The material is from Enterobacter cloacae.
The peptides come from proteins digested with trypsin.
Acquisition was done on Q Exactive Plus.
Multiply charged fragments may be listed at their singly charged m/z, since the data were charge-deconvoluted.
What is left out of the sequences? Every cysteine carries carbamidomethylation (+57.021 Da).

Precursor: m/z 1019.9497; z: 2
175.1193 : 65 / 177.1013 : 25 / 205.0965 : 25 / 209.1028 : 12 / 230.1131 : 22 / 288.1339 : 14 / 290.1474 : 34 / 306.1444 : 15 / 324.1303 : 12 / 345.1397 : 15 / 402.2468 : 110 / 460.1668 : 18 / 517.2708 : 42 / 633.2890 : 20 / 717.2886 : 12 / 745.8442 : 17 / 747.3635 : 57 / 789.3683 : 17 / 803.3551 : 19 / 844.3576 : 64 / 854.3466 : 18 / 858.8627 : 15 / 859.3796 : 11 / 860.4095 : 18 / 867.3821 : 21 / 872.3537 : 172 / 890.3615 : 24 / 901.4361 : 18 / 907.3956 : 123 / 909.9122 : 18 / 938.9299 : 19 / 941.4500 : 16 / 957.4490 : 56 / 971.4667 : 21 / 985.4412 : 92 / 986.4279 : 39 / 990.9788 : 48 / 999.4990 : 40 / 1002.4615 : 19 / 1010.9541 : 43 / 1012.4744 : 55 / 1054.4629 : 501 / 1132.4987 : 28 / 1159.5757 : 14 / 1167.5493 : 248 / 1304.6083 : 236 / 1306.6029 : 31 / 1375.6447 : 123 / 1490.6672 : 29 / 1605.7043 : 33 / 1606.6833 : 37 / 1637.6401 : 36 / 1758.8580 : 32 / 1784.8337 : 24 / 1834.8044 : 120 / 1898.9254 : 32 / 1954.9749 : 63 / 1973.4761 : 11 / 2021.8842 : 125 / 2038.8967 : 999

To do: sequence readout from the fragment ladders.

For the precursor at m/z 1019.9497 in charge state 2+, the neutral mass is 2037.885 Da.

y series, C-terminal end first, starting from the mass of water plus a proton (19.018):
y1 175.1193: +156.1015 = R
y3 402.2468: +227.1275 = a mass that would fit A + R, or L/I + N, or Q + V
y4 517.2708: +115.0240 = D
y6 747.3635: +230.0927 = a mass that would fit E + T, or M + V
y7 907.3956: +160.0321 = C(+57.02)
y8 1054.4629: +147.0673 = F
y9 1167.5493: +113.0864 = L/I
y10 1304.6083: +137.0590 = H
y11 1375.6447: +71.0364 = A
y12 1490.6672: +115.0225 = D
y13 1605.7043: +115.0371 = D
y15 1834.8044: +229.1001 = a mass that would fit Q + T
Interval from the last y ion to the full peptide (MH+): 204.09 = a mass that would fit F + G

From the N-terminus, the b series, with one proton (1.007) as its origin:
b2 205.0965: +204.0892 = a mass that would fit F + G
b3 306.1444: +101.0479 = T
b? 872.3537: +566.2093 = unidentified residues
b? 985.4412: +113.0875 = L/I
b? 1132.4987: +147.0575 = F

Given the precursor mass, the b ion at 306.1444 and the y ion at 1605.7043 break bonds that are 128.05 apart: Q

These singly charged ions give only part of the sequence: [gap 204.0892]TQDDAHLFC[gap 230.0927]D[gap 227.1275]R. Mass does not tell L from I, so L stands for either.

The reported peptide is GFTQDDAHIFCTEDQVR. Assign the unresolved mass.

Gap 204.0892 -> GF (204.090)
Gap 230.0927 -> TE (230.090)
Gap 227.1275 -> QV (227.127)
Total: 2037.885 Da calculated, 2037.885 Da from the precursor.

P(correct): 0.99
Peak assignments: 175.12: y1, 177.10: a2, 205.10: b2, 209.10: internal AH, 230.11: internal TQ, 288.13: b3-H2O, 306.14: b3, 324.13: internal DAH, 345.14: internal TQD, 402.25: y3, 460.17: internal TQDD, 517.27: y4, 717.29: b7-H2O, 745.84: y12²⁺, 747.36: y6, 803.36: y13²⁺, 844.36: a8, 854.35: b8-H2O, 858.86: y14-NH3²⁺, 867.38: y14²⁺, 872.35: b8, 890.36: y7-NH3, 907.40: y7, 957.45: a9, 985.44: b9, 1010.95: precursor-H2O²⁺, 1054.46: y8, 1132.50: b10, 1167.55: y9, 1304.61: y10, 1375.64: y11, 1490.67: y12, 1605.70: y13, 1834.80: y15, 2038.90: precursor